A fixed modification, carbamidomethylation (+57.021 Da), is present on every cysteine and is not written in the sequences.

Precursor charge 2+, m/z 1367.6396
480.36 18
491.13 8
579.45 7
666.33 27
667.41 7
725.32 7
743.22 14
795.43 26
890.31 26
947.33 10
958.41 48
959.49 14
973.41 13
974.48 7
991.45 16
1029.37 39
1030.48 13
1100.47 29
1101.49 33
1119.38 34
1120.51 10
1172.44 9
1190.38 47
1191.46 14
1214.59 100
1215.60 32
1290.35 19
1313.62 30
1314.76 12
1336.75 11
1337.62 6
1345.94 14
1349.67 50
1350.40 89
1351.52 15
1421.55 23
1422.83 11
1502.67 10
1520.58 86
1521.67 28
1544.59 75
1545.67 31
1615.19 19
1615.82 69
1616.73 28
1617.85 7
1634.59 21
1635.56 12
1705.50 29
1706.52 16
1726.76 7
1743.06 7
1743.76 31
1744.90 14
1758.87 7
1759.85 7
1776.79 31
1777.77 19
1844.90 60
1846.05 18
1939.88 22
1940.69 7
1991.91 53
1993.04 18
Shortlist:
#1 HGAATASFFTQACAVNAAYESVFTGR (prob. 99%)
Formula: C120H176N34O38S
Calculated mass: 2733.2605 Da
Cleavages seen: 15 of 25
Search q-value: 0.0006
Precursor neutral mass: 2733.265 Da
Order taken from the database: H1-F8, F23-R26
Fragment ions:
480.36 18 y4+
491.13 8 b6-H2O+
579.45 7 y5+
666.33 27 y6+
667.41 7 y6+ isotope
725.32 7 b8-H2O+
743.22 14 b8+
795.43 26 y7+
890.31 26 b9+
947.33 10 ?
958.41 48 y8+
959.49 14 y8+ isotope
973.41 13 b10-H2O+
974.48 7 b10-H2O+ isotope
991.45 16 b10+
1029.37 39 y9+
1030.48 13 y9+ isotope
1100.47 29 y10+
1101.49 33 b11-H2O+
1119.38 34 b11+
1120.51 10 b11+ isotope
1172.44 9 b12-H2O+
1190.38 47 b12+
1191.46 14 b12+ isotope
1214.59 100 y11+
1215.60 32 y11+ isotope
1290.35 19 y25-H2O++
1313.62 30 y12+
1314.76 12 y12+ isotope
1336.75 11 ?
1337.62 6 ?
1345.94 14 ?
1349.67 50 ?
1350.40 89 b13+
1351.52 15 b13+ isotope
1421.55 23 b14+
1422.83 11 ?
1502.67 10 b15-H2O+
1520.58 86 b15+
1521.67 28 b15+ isotope
1544.59 75 y14+
1545.67 31 y14+ isotope
1615.19 19 ?
1615.82 69 y15+
1616.73 28 ?
1617.85 7 ?
1634.59 21 b16+
1635.56 12 b16+ isotope
1705.50 29 b17+
1706.52 16 b17+ isotope
1726.76 7 y16-NH3+
1743.06 7 ?
1743.76 31 y16+
1744.90 14 y16+ isotope
1758.87 7 b18-H2O+
1759.85 7 ?
1776.79 31 b18+
1777.77 19 b18+ isotope
1844.90 60 y17+
1846.05 18 y17+ isotope
1939.88 22 b19+
1940.69 7 b19+ isotope
1991.91 53 y18+
1993.04 18 y18+ isotope

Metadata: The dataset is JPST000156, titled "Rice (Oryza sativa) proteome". Sample organism: Oryza sativa. Conditions of this sample: material: undifferentiated cultured cells; extract: tryptic digest; fraction: IEF fraction 4. The peptides result from digestion with trypsin. Acquisition instrument: LTQ Orbitrap. Low-resolution MS/MS; allow 0.5 m/z on fragment masses.